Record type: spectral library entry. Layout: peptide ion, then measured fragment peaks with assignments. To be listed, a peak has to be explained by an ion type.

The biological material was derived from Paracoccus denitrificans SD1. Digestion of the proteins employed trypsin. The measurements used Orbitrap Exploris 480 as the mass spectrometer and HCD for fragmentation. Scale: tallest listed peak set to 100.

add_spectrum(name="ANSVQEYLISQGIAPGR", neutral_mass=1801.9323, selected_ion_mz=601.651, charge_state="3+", peaks=[(136.076, 14.6, "imm. Y"), (143.118, 9.7, "internal-GI-CO"), (169.061, 7.6, "b(2)-NH3"), (171.113, 2.5, "internal-GI"), (175.119, 13.4, "y(1)"), (186.087, 16.7, "b(2)"), (201.123, 3.0, "internal-IS"), (216.098, 19.7, "internal-SQ"), (255.109, 12.1, "b(3)-H2O"), (258.108, 5.6, "internal-QE"), (273.120, 16.2, "b(3)"), (312.165, 10.9, "y(3)-NH3"), (329.193, 41.2, "y(3)"), (354.177, 6.4, "b(4)-H2O"), (383.200, 2.6, "y(4)-NH3"), (384.703, 2.4, "y(8)-NH3 2+"), (400.230, 55.2, "y(4)"), (421.171, 8.4, "internal-QEY"), (513.316, 21.1, "y(5)"), (570.336, 100.0, "y(6)"), (629.287, 6.5, "b(6)"), (681.372, 7.3, "y(7)-NH3"), (698.398, 20.9, "y(7)"), (767.414, 2.4, "y(8)-H2O"), (768.396, 8.2, "y(8)-NH3"), (774.346, 3.1, "b(7)-H2O"), (785.426, 57.6, "y(8)"), (792.348, 9.6, "b(7)"), (887.429, 3.3, "b(8)-H2O"), (888.412, 16.0, "b(8)-NH3"), (898.511, 13.9, "y(9)"), (905.438, 8.4, "b(8)"), (1001.494, 2.4, "b(9)-NH3"), (1018.524, 2.6, "b(9)")])
Assignment confidence: confident

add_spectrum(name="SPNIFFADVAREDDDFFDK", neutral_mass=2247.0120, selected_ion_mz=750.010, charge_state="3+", peaks=[(157.097, 28.3, "a(2)"), (184.108, 5.4, "internal-PN-CO"), (185.092, 30.8, "b(2)"), (200.139, 22.1, "internal-NI-CO"), (212.103, 24.3, "internal-PN"), (228.134, 9.6, "internal-NI"), (244.128, 3.6, "y(2)-H2O"), (262.140, 26.7, "y(2)"), (267.149, 7.4, "internal-FF-CO"), (271.140, 3.2, "a(3)"), (281.124, 6.7, "b(3)-H2O"), (282.107, 8.3, "b(3)-NH3"), (295.144, 4.9, "internal-FF"), (299.135, 31.9, "b(3)"), (325.186, 9.3, "internal-PNI"), (375.202, 4.4, "internal-NIF"), (384.224, 25.6, "a(4)"), (394.209, 4.0, "b(4)-H2O"), (409.207, 14.2, "y(3)"), (412.218, 17.5, "b(4)"), (531.294, 3.3, "a(5)"), (556.276, 18.7, "y(4)"), (559.284, 3.1, "b(5)"), (671.303, 12.4, "y(5)"), (678.806, 17.6, "y(11) 2+"), (721.000, 6.7, "y(18) 3+"), (736.321, 6.6, "y(12) 2+"), (744.333, 4.9, "p-NH3 3+"), (771.838, 19.4, "y(13) 2+"), (786.327, 6.3, "y(6)"), (845.372, 45.1, "y(14) 2+"), (910.401, 3.3, "y(15)-NH3 2+"), (918.907, 100.0, "y(15) 2+"), (975.448, 29.8, "y(16) 2+"), (1023.957, 3.5, "y(17)-NH3 2+"), (1032.472, 25.1, "y(17) 2+"), (1542.677, 5.0, "y(13)"), (1689.722, 3.5, "y(14)"), (1692.735, 3.3, "b(15)")])
Assignment confidence: confident

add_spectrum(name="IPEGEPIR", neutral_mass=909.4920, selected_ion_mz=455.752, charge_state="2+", peaks=[(70.066, 43.6, "imm. P"), (84.045, 4.5, "imm. E-H2O"), (86.097, 71.2, "imm. L/I"), (102.055, 6.2, "imm. E"), (175.119, 11.5, "y(1)"), (183.149, 6.6, "a(2)"), (199.108, 10.7, "internal-PE-CO"), (211.144, 4.9, "b(2)"), (227.103, 15.2, "internal-PE"), (385.256, 10.1, "y(3)"), (390.206, 4.7, "y(7)-H2O 2+"), (399.211, 100.0, "y(7) 2+"), (413.164, 2.9, "internal-PEGE"), (571.320, 26.1, "y(5)"), (682.351, 1.1, "y(6)-H2O"), (700.361, 24.0, "y(6)"), (797.415, 14.5, "y(7)")])
Assignment confidence: confident

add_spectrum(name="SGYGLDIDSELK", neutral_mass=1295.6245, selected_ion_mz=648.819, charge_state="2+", peaks=[(117.066, 2.8, "a(2)"), (129.102, 7.6, "y(1)-H2O"), (130.087, 3.3, "y(1)-NH3"), (136.076, 100.0, "imm. Y"), (145.061, 3.7, "b(2)"), (147.113, 6.4, "y(1)"), (193.097, 6.5, "internal-GY-CO"), (201.123, 1.3, "internal-LD-CO"), (221.092, 7.2, "internal-GY"), (229.118, 2.9, "internal-LD"), (242.187, 1.2, "y(2)-H2O"), (260.196, 6.7, "y(2)"), (278.114, 1.2, "internal-GYG"), (286.140, 1.3, "internal-GLD"), (290.114, 2.8, "b(3)-H2O"), (308.124, 4.6, "b(3)"), (332.107, 1.3, "internal-DSE"), (337.151, 2.7, "a(4)"), (347.134, 1.4, "b(4)-H2O"), (365.145, 8.9, "b(4)"), (389.238, 1.4, "y(3)"), (449.203, 3.2, "internal-YGLD"), (450.234, 4.8, "a(5)"), (476.273, 8.6, "y(4)"), (478.233, 1.4, "b(5)"), (576.793, 1.3, "y(10) 2+"), (591.298, 10.4, "y(5)"), (639.817, 3.3, "p-H2O 2+"), (704.383, 10.7, "y(6)"), (819.409, 30.4, "y(7)"), (932.499, 13.7, "y(8)"), (989.515, 38.5, "y(9)"), (1152.575, 1.4, "y(10)")])
Assignment confidence: confident

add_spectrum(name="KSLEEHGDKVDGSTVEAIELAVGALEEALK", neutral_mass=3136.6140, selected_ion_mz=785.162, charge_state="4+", peaks=[(215.139, 2.0, "internal-LE-CO"), (228.133, 2.4, "internal-AVG"), (243.134, 12.6, "internal-LE"), (314.171, 6.6, "internal-EAI"), (330.130, 2.0, "internal-EEA"), (331.233, 6.4, "y(3)"), (443.214, 2.1, "internal-EAIE"), (460.278, 8.2, "y(4)"), (465.270, 3.9, "y(9) 2+"), (571.274, 18.0, "b(16) 3+"), (589.321, 11.7, "y(5)"), (594.955, 34.0, "b(17) 3+"), (632.648, 9.0, "b(18) 3+"), (675.664, 18.7, "b(19) 3+"), (702.403, 18.9, "y(6)"), (713.352, 4.1, "b(20) 3+"), (724.361, 2.2, "b(6)"), (737.038, 4.3, "b(21) 3+"), (742.358, 4.2, "b(14) 2+"), (773.440, 25.3, "y(7)"), (791.883, 9.9, "b(15) 2+"), (830.461, 100.0, "y(8)"), (847.412, 6.6, "b(16)-H2O 2+"), (856.406, 18.3, "b(16) 2+"), (882.924, 7.0, "b(17)-H2O 2+"), (891.928, 66.1, "b(17) 2+"), (929.530, 48.2, "y(9)"), (939.466, 1.9, "b(18)-H2O 2+"), (939.964, 4.1, "b(18)-NH3 2+"), (948.471, 33.0, "b(18) 2+"), (1000.565, 31.9, "y(10)"), (1003.987, 5.2, "b(19)-H2O 2+"), (1004.482, 8.6, "b(19)-NH3 2+"), (1012.992, 88.2, "b(19) 2+"), (1060.531, 2.3, "b(20)-H2O 2+"), (1069.537, 14.6, "b(20) 2+"), (1096.052, 3.9, "b(21)-H2O 2+"), (1105.051, 24.5, "b(21) 2+"), (1113.653, 10.7, "y(11)")])
Assignment confidence: confident

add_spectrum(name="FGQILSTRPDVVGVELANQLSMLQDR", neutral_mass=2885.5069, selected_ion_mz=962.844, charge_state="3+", peaks=[(205.097, 5.6, "b(2)"), (243.108, 7.6, "internal-NQ"), (286.139, 7.2, "internal-GVE"), (290.146, 16.3, "y(2)"), (299.171, 6.8, "internal-GQI"), (333.156, 50.3, "b(3)"), (418.203, 24.2, "y(3)"), (418.248, 6.8, "a(4)"), (427.229, 6.0, "internal-LANQ"), (446.239, 17.9, "b(4)"), (531.285, 29.2, "y(4)"), (559.324, 12.8, "b(5)"), (607.830, 10.3, "b(11) 2+"), (657.360, 6.1, "b(12) 2+"), (662.328, 30.5, "y(5)"), (685.874, 19.8, "b(13) 2+"), (726.402, 5.7, "b(14)-H2O 2+"), (735.405, 11.0, "b(14) 2+"), (749.360, 100.0, "y(6)"), (799.930, 29.6, "b(15) 2+"), (856.471, 8.3, "b(16) 2+"), (862.445, 69.7, "y(7)"), (903.509, 20.5, "b(8)"), (973.472, 7.6, "y(8)-NH3"), (990.504, 33.2, "y(8)"), (1013.047, 13.2, "b(19) 2+"), (1013.543, 19.4, "b(19) 2+ isotope"), (1070.560, 7.4, "y(19) 2+"), (1087.525, 14.6, "y(9)-NH3"), (1104.547, 85.8, "y(9)"), (1115.580, 12.9, "b(10)"), (1156.094, 7.4, "y(21)-NH3 2+"), (1158.568, 15.6, "y(10)-NH3"), (1164.608, 17.8, "y(21) 2+"), (1175.583, 68.2, "y(10)"), (1214.655, 18.1, "b(11)"), (1221.145, 20.6, "y(22) 2+"), (1271.651, 7.8, "y(11)-NH3"), (1277.692, 10.2, "y(23) 2+"), (1288.668, 23.9, "y(11)"), (1313.725, 25.7, "b(12)"), (1370.753, 22.0, "b(13)"), (1400.685, 7.1, "y(12)-NH3"), (1417.710, 24.7, "y(12)"), (1451.788, 5.6, "b(14)-H2O"), (1469.815, 24.4, "b(14)"), (1573.802, 9.7, "y(14)"), (1598.861, 27.1, "b(15)"), (1711.925, 9.1, "b(16)"), (1782.966, 8.9, "b(17)")])
Assignment confidence: confident